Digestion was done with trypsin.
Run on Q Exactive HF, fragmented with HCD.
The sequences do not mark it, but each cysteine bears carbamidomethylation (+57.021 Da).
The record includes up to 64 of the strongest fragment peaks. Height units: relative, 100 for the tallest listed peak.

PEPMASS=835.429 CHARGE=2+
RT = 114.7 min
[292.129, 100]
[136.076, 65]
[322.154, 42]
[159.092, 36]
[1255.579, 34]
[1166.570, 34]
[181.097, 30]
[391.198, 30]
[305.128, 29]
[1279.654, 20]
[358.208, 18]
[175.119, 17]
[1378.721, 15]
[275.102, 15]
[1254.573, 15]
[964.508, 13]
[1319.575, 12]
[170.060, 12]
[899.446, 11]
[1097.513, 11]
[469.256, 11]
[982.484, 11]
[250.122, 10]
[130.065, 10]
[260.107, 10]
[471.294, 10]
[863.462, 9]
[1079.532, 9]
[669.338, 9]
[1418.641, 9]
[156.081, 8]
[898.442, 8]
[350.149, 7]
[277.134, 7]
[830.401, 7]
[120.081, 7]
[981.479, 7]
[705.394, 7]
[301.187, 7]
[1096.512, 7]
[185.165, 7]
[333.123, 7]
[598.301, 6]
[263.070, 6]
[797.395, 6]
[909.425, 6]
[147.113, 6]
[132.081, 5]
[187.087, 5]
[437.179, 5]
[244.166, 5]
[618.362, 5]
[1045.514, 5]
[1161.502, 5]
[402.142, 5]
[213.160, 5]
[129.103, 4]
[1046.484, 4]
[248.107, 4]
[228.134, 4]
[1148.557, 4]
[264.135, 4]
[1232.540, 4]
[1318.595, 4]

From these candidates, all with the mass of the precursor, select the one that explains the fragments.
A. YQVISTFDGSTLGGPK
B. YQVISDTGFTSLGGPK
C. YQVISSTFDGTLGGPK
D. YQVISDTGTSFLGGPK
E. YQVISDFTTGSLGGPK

Chosen: D (YQVISDTGTSFLGGPK). A count of matched b and y ions gives 11 for A, 13 for B, 11 for C, 15 for D and 12 for E.

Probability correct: 99%
Labelled peaks:
mz,ion
292.129,b2
136.076,immonium Y
1166.570,y12
391.198,b3
1279.654,y13
358.208,y4
1378.721,y14
275.102,b2-NH3
964.508,y10
471.294,y5
863.462,y9
1079.532,y11
120.081,immonium F
705.394,y7
301.187,y3
185.165,int. VI-CO
147.113,y1
244.166,y2
618.362,y6
213.160,int. VI
129.103,y1-H2O
228.134,int. QV
1148.557,y12-H2O
264.135,a2
Likely interfering peptide: WYSADM(+15.99)TQAEFFR [z=2] - y1 175.119, b2 350.149, b3 437.179, y3 469.256, y4 598.301, y5 669.338, y6 797.395, y7 898.442